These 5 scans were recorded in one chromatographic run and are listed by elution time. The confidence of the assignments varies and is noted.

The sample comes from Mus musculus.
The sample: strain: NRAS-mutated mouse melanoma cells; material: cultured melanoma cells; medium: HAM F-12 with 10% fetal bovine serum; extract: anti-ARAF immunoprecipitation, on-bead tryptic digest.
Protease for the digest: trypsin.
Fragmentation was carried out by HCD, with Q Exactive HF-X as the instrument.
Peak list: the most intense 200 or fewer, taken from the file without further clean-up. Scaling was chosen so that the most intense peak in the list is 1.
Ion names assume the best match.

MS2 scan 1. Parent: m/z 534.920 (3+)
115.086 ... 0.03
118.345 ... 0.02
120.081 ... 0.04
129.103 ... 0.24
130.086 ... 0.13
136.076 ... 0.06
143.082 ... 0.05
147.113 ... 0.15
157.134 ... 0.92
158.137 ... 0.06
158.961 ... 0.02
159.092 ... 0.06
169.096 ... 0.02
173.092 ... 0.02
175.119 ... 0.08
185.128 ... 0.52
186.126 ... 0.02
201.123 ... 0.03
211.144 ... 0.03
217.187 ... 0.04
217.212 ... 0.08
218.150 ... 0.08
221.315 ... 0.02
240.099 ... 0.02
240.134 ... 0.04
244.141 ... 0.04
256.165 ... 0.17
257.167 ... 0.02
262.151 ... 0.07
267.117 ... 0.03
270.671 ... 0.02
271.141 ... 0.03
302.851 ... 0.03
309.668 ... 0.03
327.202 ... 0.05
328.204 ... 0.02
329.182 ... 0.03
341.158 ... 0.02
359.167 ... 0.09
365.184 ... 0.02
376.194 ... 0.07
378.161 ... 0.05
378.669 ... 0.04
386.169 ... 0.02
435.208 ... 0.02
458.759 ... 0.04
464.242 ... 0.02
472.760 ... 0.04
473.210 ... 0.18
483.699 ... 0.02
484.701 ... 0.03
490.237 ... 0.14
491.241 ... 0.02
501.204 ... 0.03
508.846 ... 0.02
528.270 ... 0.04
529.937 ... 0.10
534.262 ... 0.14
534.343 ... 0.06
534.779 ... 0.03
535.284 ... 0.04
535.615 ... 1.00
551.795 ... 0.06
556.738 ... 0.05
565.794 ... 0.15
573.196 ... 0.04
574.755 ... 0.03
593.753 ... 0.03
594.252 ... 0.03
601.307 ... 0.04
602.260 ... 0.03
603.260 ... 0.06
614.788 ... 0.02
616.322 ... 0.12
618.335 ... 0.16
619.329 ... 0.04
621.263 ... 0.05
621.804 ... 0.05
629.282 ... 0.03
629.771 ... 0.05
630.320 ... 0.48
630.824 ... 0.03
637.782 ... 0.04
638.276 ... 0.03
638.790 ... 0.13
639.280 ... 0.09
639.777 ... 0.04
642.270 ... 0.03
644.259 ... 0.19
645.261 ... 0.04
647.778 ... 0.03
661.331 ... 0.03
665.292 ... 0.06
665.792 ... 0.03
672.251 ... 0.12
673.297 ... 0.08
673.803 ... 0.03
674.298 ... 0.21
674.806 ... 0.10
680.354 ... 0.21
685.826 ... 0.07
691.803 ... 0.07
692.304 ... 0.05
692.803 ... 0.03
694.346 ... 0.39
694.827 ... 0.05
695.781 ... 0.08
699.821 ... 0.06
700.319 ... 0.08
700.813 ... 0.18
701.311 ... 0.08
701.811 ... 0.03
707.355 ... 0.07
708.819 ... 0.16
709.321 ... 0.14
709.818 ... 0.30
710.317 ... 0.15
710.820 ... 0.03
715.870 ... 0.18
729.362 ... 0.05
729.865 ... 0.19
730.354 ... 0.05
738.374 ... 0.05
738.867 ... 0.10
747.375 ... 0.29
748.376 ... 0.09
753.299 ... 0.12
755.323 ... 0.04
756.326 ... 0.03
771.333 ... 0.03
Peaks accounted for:
- 136.076: Y immonium
- 157.134: a2
- 158.137: a2 isotope
- 175.119: y1
- 185.128: b2
- 244.141: y2-H2O
- 256.165: b3
- 257.167: b3 isotope
- 262.151: y2
- 271.141: int AAAG
- 309.668: y5 2+
- 327.202: b4
- 328.204: b4 isotope
- 359.167: y3-NH3
- 376.194: y3
- 386.169: y6 2+
- 473.210: y4-NH3
- 484.701: y8-NH3 2+
- 490.237: y4
- 491.241: y4 isotope
- 574.755: y9 2+
- 601.307: y5-NH3
- 603.260: y10 2+
- 629.771: y11-H2O 2+
- 665.292: y12-H2O 2+
- 665.792: y12-H2O 2+ isotope
- 674.298: y12 2+
- 674.806: y12 2+ isotope
- 700.813: y13-H2O 2+
- 701.311: y13-H2O 2+ isotope
- 701.811: y13-H2O 2+ 2nd isotope
- 709.818: y13 2+
- 710.317: y13 2+ isotope
- 710.820: y13 2+ 2nd isotope
- 771.333: y6
Leading candidate: ALAAAGYDVEKNNSR plus an aluminium ion in place of three protons (+23.958 Da), site not determined (very likely)

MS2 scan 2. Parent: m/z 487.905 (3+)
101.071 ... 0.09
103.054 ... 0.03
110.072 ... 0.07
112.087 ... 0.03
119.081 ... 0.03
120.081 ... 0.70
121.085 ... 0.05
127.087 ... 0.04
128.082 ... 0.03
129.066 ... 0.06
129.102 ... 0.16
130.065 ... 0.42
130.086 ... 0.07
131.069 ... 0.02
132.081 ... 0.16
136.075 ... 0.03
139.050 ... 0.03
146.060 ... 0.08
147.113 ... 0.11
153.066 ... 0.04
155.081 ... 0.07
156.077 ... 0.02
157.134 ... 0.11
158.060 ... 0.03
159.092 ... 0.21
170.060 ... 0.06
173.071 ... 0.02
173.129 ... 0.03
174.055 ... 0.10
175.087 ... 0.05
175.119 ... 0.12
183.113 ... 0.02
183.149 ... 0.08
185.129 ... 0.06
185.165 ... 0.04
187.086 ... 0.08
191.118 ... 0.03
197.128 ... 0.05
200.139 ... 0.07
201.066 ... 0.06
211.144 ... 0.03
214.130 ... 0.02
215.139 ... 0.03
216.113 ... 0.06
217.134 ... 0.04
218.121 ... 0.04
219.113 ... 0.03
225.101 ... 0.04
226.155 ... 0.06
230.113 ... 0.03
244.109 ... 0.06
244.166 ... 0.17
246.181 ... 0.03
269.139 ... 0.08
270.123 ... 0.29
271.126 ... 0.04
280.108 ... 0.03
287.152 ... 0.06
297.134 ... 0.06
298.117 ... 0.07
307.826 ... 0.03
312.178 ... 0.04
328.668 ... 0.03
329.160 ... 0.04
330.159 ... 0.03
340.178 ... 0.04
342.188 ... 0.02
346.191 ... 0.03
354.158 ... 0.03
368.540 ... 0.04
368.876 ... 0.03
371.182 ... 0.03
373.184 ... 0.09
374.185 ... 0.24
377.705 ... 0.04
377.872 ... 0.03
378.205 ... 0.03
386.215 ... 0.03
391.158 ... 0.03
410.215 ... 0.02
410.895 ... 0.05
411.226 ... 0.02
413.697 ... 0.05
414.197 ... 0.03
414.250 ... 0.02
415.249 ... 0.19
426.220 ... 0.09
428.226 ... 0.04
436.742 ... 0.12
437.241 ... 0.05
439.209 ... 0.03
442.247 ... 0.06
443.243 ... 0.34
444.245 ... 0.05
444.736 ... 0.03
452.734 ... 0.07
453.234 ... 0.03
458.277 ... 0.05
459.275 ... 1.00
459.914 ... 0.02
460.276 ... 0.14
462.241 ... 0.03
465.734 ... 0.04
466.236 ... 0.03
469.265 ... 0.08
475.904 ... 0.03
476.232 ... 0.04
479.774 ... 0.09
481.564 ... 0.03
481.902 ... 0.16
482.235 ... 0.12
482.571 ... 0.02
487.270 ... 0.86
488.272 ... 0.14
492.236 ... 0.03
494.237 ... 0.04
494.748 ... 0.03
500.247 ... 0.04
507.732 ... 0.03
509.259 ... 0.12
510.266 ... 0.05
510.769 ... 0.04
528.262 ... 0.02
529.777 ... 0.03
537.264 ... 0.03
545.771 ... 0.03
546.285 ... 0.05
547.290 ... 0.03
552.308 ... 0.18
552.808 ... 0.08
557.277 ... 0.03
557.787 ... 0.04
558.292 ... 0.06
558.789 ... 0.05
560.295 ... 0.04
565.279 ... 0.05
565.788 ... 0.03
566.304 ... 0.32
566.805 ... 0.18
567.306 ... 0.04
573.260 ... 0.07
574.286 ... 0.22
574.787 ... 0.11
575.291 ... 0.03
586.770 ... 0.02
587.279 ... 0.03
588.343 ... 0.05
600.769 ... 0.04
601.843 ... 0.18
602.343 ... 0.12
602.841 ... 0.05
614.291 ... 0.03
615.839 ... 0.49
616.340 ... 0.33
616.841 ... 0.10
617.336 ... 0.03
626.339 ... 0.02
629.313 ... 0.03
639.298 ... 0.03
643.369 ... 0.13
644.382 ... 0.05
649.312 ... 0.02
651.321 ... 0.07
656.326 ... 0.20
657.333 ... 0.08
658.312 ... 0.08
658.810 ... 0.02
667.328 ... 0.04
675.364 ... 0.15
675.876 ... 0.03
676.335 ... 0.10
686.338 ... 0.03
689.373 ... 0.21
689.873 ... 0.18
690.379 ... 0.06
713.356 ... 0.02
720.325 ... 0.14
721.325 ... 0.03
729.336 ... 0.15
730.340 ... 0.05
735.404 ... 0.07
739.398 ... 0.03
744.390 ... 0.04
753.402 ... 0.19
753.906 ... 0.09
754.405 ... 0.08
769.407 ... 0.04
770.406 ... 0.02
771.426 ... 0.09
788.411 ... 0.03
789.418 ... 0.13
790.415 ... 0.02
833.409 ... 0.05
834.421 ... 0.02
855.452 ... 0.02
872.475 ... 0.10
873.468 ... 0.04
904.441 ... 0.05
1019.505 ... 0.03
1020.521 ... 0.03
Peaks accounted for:
- 101.071: a1
- 112.087: R-NH3 immonium
- 129.102: y1-H2O
- 130.086: y1-NH3
- 147.113: y1
- 159.092: W immonium
- 226.155: y2-H2O
- 244.166: y2
- 287.152: a2
- 297.134: b2-H2O
- 298.117: b2-NH3
- 354.158: b3-H2O
- 377.705: y6-NH3 2+
- 378.205: y6-NH3 2+ isotope
- 386.215: y6 2+
- 428.226: y7-NH3 2+
- 436.742: y7 2+
- 437.241: y7 2+ isotope
- 481.902: prec-H2O 3+
- 482.235: prec-H2O 3+ isotope
- 482.571: prec-H2O 3+ 2nd isotope
- 507.732: b8-H2O 2+
- 537.264: y8-NH3 2+
- 545.771: y8 2+
- 565.279: y9-H2O 2+
- 574.286: y9 2+
- 574.787: y9 2+ isotope
- 575.291: y9 2+ 2nd isotope
- 600.769: b9-H2O 2+
- 626.339: y5-NH3
- 643.369: y5
- 667.328: y10 2+
- 771.426: y6
- 855.452: y7-NH3
- 872.475: y7
Leading candidate: QWGW(diox)TQGRWPK (very likely)
Modified residues: dioxidation on W4
Protein: Large ribosomal subunit protein uL22 (Rpl17, Q9CPR4)

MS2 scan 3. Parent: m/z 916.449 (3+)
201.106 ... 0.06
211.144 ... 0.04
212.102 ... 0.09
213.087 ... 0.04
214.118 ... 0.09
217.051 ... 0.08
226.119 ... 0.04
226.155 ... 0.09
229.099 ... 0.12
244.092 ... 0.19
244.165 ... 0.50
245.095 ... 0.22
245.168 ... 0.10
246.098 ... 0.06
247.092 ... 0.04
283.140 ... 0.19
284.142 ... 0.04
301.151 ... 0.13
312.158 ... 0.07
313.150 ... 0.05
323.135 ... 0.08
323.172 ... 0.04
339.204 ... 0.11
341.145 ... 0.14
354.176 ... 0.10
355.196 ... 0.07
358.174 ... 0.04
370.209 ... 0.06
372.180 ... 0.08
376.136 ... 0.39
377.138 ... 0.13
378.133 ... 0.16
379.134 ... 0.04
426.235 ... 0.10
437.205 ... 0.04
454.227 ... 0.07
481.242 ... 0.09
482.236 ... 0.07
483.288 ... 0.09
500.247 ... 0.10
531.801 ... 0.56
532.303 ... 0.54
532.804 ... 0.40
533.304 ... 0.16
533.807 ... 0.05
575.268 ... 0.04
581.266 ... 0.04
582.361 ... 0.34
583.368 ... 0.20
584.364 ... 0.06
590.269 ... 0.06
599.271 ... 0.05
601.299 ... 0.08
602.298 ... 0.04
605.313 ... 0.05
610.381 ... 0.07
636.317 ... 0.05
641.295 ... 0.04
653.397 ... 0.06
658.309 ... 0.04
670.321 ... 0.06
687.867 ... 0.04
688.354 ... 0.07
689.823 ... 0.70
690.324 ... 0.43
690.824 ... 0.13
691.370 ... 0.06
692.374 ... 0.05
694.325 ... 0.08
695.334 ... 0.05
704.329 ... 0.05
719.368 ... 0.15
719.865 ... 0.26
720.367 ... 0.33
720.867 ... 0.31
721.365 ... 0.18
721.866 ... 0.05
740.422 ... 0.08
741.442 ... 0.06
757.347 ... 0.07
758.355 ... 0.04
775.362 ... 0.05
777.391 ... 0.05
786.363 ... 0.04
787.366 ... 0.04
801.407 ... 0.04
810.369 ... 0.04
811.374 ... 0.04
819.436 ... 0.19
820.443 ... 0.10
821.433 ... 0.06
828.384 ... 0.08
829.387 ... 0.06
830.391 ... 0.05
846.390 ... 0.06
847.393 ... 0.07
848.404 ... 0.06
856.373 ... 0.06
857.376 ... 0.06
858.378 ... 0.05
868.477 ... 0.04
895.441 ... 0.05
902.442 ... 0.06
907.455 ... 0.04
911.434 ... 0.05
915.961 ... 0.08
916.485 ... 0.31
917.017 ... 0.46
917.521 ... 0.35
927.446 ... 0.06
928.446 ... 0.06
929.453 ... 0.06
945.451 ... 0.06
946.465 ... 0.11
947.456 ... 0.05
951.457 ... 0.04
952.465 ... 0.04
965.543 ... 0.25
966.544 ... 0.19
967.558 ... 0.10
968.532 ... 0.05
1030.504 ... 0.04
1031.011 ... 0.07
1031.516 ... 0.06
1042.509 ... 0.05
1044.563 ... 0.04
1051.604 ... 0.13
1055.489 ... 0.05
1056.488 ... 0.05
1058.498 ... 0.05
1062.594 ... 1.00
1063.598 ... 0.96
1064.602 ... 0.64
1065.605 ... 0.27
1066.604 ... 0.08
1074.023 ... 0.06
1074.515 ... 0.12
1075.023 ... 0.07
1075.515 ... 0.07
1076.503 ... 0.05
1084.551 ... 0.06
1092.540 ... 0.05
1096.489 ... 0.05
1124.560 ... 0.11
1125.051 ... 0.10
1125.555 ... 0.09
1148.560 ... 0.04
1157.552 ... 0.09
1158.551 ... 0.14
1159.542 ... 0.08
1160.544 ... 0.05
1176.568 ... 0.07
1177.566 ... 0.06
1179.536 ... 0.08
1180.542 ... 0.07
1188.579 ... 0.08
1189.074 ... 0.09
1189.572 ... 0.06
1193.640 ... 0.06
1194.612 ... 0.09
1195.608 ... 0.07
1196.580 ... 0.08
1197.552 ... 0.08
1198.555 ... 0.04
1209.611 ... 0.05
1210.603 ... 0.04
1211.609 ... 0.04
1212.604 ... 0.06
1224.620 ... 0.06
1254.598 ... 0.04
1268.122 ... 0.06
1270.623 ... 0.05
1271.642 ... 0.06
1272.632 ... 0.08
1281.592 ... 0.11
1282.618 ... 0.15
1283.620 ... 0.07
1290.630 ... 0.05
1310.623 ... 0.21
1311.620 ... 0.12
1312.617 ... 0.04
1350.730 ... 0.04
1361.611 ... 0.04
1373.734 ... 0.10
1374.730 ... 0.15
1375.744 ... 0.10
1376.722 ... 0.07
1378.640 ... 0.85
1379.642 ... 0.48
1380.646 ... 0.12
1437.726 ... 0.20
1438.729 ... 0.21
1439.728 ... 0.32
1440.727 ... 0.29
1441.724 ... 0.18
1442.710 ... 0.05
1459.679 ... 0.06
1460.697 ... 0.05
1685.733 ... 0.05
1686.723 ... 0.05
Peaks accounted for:
- 214.118: b3
- 226.155: y2-H2O
- 244.165: y2
- 245.168: y2 isotope
- 283.140: b4-H2O
- 284.142: b4-H2O isotope
- 301.151: b4
- 313.150: int PQS
- 323.172: int PPQ
- 339.204: int PIQ
- 354.176: b5-H2O
- 355.196: y3-NH3
- 358.174: int ASAQ
- 376.136: int PM(ox)M
- 377.138: int PM(ox)M isotope
- 426.235: y8-NH3 2+
- 481.242: int PPQSA
- 482.236: b6-H2O
- 500.247: b6
- 531.801: y10 2+
- 532.303: y10 2+ isotope
- 532.804: y10 2+ 2nd isotope
- 533.304: y10 2+ 3rd isotope
- 582.361: y5
- 583.368: y5 isotope
- 601.299: b7
- 602.298: b7 isotope
- 653.397: y6
- 670.321: b8-H2O
- 719.368: y13 2+
- 719.865: y13 2+ isotope
- 720.367: y13 2+ 2nd isotope
- 720.867: y13 2+ 3rd isotope
- 740.422: y7
- 757.347: b9-H2O
- 758.355: b9-H2O isotope
- 775.362: b9
- 828.384: b10-H2O
- 829.387: b10-H2O isotope
- 830.391: b10-H2O 2nd isotope
- 846.390: b10
- 847.393: b10 isotope
- 848.404: b10 2nd isotope
- 868.477: y8
- 927.446: b11-H2O
- 928.446: b11-NH3
- 929.453: b11-NH3 isotope
- 945.451: b11
- 965.543: y9
- 966.544: y9 isotope
- 1030.504: y19 2+
- 1031.011: y19 2+ isotope
- 1031.516: y19 2+ 2nd isotope
- 1062.594: y10
- 1063.598: y10 isotope
- 1064.602: y10 2nd isotope
- 1065.605: y10 3rd isotope
- 1074.023: y20 2+
- 1074.515: y20 2+ isotope
- 1075.023: y20 2+ 2nd isotope
- 1096.489: b12
- 1124.560: y21 2+
- 1179.536: b13-H2O
- 1180.542: b13-H2O isotope
- 1188.579: y22 2+
- 1189.074: y22 2+ isotope
- 1189.572: y22 2+ 2nd isotope
- 1193.640: y11
- 1197.552: b13
- 1198.555: b13 isotope
- 1282.618: a14
- 1283.620: a14 isotope
- 1310.623: b14
- 1311.620: b14 isotope
- 1312.617: b14 2nd isotope
- 1437.726: y13
- 1438.729: y13 isotope
- 1439.728: y13 2nd isotope
- 1440.727: y13 3rd isotope
- 1685.733: b17
- 1686.723: b17 isotope
Leading candidate: AAASAQTSSAVETLPM(ox)MPPQSAPIQPK plus a sodium ion in place of a proton (+21.982 Da), site not determined (likely); AAASAQTSSAVETLPMM(ox)PPQSAPIQPK, carrying a sodium ion in place of a proton (+21.982 Da) at an undetermined site (long shot)
Localization is not certain.
Protein: Treacle protein (Tcof1, O08784)

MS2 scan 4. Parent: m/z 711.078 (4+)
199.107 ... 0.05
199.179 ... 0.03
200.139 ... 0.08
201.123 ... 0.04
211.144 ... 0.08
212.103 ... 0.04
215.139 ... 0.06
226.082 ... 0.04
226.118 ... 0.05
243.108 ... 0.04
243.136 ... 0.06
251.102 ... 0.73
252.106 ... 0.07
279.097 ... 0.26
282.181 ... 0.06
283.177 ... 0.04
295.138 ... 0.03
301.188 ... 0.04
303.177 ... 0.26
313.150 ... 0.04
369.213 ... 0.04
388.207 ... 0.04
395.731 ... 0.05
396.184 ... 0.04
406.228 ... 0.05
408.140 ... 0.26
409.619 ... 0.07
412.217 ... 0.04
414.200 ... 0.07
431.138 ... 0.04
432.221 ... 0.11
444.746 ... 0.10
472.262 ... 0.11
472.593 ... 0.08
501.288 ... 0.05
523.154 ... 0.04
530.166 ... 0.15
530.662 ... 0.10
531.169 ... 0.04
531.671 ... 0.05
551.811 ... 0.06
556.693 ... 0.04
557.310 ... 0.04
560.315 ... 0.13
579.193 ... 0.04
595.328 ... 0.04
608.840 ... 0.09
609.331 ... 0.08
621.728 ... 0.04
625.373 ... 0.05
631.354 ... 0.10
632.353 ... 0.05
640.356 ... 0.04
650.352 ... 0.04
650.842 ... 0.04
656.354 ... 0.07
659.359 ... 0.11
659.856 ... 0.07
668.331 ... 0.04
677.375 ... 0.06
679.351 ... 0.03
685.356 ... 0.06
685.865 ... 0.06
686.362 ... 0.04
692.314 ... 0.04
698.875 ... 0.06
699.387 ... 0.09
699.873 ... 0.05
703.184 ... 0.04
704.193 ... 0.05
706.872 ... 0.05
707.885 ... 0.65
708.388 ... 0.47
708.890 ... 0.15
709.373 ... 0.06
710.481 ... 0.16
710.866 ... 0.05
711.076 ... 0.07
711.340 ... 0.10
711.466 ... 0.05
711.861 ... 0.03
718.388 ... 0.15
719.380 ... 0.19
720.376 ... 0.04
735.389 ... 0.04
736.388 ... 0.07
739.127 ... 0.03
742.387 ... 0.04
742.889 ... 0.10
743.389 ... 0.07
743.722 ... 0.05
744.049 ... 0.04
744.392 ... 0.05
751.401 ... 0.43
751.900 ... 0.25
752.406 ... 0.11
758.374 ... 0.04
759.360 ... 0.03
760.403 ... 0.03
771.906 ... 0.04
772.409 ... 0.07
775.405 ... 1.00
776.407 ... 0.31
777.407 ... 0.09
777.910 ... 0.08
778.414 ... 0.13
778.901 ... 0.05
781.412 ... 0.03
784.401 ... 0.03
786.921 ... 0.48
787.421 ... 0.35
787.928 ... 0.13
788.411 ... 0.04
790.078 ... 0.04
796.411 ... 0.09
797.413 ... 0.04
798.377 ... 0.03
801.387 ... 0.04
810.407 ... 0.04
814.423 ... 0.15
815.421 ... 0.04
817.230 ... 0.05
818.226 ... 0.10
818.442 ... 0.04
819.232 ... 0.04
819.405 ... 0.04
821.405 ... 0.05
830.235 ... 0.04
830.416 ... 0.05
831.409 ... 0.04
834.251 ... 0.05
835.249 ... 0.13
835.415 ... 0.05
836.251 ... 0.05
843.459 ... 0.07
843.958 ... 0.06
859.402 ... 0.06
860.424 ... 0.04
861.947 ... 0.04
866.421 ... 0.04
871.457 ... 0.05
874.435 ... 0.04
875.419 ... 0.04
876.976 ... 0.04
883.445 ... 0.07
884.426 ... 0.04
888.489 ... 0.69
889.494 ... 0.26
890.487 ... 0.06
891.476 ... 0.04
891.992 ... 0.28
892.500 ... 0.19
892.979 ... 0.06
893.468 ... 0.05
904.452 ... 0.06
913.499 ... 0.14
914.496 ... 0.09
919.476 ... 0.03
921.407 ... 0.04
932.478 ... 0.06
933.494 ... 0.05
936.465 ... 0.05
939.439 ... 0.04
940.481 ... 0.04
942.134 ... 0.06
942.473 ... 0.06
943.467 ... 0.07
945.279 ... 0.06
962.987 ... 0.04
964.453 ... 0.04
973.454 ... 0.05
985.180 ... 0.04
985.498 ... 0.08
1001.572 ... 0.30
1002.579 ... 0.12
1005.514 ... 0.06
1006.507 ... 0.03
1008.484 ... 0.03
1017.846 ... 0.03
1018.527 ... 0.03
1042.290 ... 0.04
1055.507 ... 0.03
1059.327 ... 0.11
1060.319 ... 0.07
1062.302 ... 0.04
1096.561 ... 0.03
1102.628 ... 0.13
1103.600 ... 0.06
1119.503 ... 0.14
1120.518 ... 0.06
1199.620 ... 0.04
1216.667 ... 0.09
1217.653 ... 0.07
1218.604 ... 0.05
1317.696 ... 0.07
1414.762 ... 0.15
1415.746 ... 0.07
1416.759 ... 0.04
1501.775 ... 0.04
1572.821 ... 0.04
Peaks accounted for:
- 199.107: int PT
- 200.139: int AK
- 211.144: int PL
- 212.103: int NP
- 215.139: int TL
- 243.108: int NQ
- 243.136: int EI
- 251.102: a2
- 252.106: a2 isotope
- 279.097: b2
- 282.181: int PLA
- 295.138: int PTN-H2O
- 303.177: y2
- 313.150: int PTN
- 369.213: int PLAS
- 388.207: y7 2+
- 406.228: y11 3+
- 408.140: b3
- 414.200: int PTNT
- 432.221: y3
- 444.746: y8 2+
- 472.262: y13 3+
- 472.593: y13 3+ isotope
- 501.288: y9 2+
- 551.811: y10 2+
- 560.315: y4
- 608.840: y11 2+
- 631.354: y5
- 632.353: y5 isotope
- 650.352: y12-H2O 2+
- 650.842: y12-NH3 2+
- 659.359: y12 2+
- 659.856: y12 2+ isotope
- 698.875: y13-H2O 2+
- 703.184: b5
- 707.885: y13 2+
- 708.388: y13 2+ isotope
- 708.890: y13 2+ 2nd isotope
- 711.076: prec 4+
- 718.388: y6
- 742.387: y14-H2O 2+
- 742.889: y14-NH3 2+
- 743.389: y14-NH3 2+ isotope
- 751.401: y14 2+
- 751.900: y14 2+ isotope
- 752.406: y14 2+ 2nd isotope
- 758.374: y7-NH3
- 775.405: y7
- 776.407: y7 isotope
- 777.407: y7 2nd isotope
- 778.414: y15-NH3 2+
- 786.921: y15 2+
- 787.421: y15 2+ isotope
- 787.928: y15 2+ 2nd isotope
- 817.230: b6
- 843.459: y16 2+
- 843.958: y16 2+ isotope
- 871.457: y8-NH3
- 888.489: y8
- 889.494: y8 isotope
- 891.992: y17 2+
- 892.500: y17 2+ isotope
- 940.481: y18-NH3 2+
- 945.279: b7
- 1001.572: y9
- 1002.579: y9 isotope
- 1042.290: b8-NH3
- 1059.327: b8
- 1102.628: y10
- 1199.620: y11-NH3
- 1216.667: y11
- 1317.696: y12
- 1414.762: y13
- 1501.775: y14
- 1572.821: y15
Leading candidate: DYEIENQNPLASPTNTLLGSAKEQR with an iron(III) ion in place of three protons (+52.911 Da) (unlocalised) (very likely)
Protein: FMR1-interacting protein NUFIP2 (Nufip2, Q5F2E7)

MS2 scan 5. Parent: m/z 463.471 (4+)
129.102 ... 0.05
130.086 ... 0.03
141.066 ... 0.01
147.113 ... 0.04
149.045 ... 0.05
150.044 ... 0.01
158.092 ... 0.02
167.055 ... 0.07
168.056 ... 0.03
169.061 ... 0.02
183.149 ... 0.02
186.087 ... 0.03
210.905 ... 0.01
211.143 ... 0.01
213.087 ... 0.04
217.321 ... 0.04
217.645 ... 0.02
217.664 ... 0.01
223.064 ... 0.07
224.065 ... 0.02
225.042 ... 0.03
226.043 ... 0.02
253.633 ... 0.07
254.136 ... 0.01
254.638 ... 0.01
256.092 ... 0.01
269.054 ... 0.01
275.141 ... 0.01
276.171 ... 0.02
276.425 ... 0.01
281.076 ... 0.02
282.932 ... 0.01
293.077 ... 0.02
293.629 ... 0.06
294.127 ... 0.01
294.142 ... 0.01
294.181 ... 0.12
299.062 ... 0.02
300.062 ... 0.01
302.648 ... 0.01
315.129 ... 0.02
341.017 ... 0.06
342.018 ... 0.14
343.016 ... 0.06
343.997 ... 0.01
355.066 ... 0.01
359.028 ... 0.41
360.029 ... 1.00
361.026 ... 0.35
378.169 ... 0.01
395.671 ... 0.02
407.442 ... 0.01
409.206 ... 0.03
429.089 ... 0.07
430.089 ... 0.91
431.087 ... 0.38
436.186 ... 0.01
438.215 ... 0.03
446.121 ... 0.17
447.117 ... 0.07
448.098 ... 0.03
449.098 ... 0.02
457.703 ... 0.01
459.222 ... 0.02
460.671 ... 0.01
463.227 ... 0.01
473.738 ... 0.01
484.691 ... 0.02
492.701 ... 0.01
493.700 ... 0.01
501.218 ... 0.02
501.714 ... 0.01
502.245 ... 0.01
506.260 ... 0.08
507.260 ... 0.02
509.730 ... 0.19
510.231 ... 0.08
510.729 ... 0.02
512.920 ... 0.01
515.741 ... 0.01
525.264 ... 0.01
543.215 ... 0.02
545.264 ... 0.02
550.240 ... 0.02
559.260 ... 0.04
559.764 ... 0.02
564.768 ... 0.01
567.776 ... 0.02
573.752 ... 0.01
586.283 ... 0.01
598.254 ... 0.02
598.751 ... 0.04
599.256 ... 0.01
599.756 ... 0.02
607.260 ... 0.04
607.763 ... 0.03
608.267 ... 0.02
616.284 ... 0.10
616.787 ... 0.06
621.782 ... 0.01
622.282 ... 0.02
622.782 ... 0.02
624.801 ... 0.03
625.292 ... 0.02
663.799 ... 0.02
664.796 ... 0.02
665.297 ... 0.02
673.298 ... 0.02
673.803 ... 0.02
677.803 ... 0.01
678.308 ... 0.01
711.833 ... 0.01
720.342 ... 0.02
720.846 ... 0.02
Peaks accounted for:
- 129.102: y1-H2O
- 130.086: y1-NH3
- 147.113: y1
- 158.092: a2
- 186.087: b2
- 253.633: y4 2+
- 254.136: y4 2+ isotope
- 276.171: y2-H2O
- 294.181: y2
- 315.129: b3
- 409.206: y3
- 484.691: y8-H2O 2+
- 506.260: y4
- 507.260: y4 isotope
- 525.264: b5
- 550.240: y9 2+
- 598.254: y10-H2O 2+
- 598.751: y10-NH3 2+
- 599.256: y10-NH3 2+ isotope
- 607.260: y10 2+
- 607.763: y10 2+ isotope
- 608.267: y10 2+ 2nd isotope
- 663.799: y11 2+
- 711.833: y12-NH3 2+
- 720.342: y12 2+
- 720.846: y12 2+ isotope
Leading candidate: NAEPLINLDVNNPDFK with a calcium ion in place of two protons (+37.947 Da) (unlocalised) (toss-up)